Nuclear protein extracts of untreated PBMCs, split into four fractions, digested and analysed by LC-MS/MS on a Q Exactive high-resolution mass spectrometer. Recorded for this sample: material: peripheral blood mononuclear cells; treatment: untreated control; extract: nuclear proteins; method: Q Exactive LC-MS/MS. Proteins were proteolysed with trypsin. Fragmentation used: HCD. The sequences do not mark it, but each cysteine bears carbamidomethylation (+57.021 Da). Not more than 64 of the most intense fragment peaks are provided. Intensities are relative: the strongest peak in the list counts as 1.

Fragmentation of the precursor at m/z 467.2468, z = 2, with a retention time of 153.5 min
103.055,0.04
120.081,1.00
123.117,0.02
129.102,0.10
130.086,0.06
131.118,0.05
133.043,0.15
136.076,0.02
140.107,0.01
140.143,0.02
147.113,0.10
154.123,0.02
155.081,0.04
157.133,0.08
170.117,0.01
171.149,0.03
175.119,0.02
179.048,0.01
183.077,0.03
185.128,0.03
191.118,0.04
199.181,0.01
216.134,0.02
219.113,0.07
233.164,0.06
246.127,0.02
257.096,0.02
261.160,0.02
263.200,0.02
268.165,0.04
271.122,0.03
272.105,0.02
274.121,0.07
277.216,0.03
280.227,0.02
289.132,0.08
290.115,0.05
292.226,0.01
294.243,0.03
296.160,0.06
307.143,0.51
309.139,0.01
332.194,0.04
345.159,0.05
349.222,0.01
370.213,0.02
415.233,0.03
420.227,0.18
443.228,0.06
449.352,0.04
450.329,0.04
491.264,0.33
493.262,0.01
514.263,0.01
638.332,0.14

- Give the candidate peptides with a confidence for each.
  (-17.03)-QALFALCK 99%

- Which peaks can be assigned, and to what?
  - 120.081: imm(F)
- 129.102: y1-H2O
- 130.086: y1-NH3
- 133.043: imm(C(cam))
- 147.113: y1
- 155.081: a2
- 157.133: internal AL-CO
- 183.077: b2
- 185.128: internal AL
- 191.118: internal FA-CO
- 219.113: internal FA
- 233.164: internal LF-CO
- 246.127: internal LC-CO
- 261.160: internal LF
- 268.165: a3
- 274.121: internal LC
- 289.132: y2-H2O
- 290.115: y2-NH3
- 296.160: b3
- 307.143: y2
- 332.194: internal ALF
- 345.159: internal ALC
- 415.233: a4
- 420.227: y3
- 443.228: b4
- 491.264: y4
- 514.263: b5
- 638.332: y5

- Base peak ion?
  The ion observed at m/z 120.081 is imm(F). It represents the immonium ion of phenylalanine.

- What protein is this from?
  Serine-protein kinase ATM (ATM, Q13315), residues 1171 to 1178.

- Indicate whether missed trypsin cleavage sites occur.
  Zero missed sites.